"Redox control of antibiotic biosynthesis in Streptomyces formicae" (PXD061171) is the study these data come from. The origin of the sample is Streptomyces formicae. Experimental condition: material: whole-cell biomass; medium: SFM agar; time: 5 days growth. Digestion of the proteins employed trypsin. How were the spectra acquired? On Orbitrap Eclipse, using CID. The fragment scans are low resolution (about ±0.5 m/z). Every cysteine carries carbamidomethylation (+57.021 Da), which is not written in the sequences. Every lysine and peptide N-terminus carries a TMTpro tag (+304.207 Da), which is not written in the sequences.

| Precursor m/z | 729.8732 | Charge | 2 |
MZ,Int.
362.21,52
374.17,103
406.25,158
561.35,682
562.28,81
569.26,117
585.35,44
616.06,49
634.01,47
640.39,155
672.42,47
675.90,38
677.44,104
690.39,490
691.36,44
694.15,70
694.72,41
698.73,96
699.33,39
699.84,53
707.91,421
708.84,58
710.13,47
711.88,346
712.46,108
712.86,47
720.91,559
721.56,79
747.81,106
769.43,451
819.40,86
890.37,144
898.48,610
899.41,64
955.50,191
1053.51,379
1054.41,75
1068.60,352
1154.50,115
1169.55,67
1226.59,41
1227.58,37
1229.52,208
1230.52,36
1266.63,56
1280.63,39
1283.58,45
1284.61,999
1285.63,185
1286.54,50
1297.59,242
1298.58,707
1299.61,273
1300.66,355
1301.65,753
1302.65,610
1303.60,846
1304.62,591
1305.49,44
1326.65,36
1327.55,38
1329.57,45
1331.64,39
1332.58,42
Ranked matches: {"TYAEEGITDR": "near certain"}
PTMs: only the fixed ones
Chemical formula: C56[13C]7H100N14[15N]2O23
Calculated mass: 1457.7323 Da
Matched intensity: 46%
Bond coverage: 9 of 9
Source protein: Glutamate-1-semialdehyde aminotransferase (KY5_0147c, A0A291Q0Z0)
Protein's organism: Streptomyces formicae
Precursor neutral mass: 1457.732 Da
Residues the ladder does not order: none
Explained peaks: 374.17 (y3-NH3); 406.25 (b1); 561.35 (y5); 562.28 (y5 isotope); 569.26 (b2); 640.39 (b3); 672.42 (y6-H2O); 690.39 (y6); 691.36 (y6 isotope); 720.91 (precursor-H2O^2); 769.43 (b4); 819.40 (y7); 890.37 (y8); 898.48 (b5); 899.41 (b5 isotope); 955.50 (b6); 1053.51 (y9); 1054.41 (y9 isotope); 1068.60 (b7); 1169.55 (b8); 1266.63 (b9-H2O); 1284.61 (b9); 1285.63 (b9 isotope)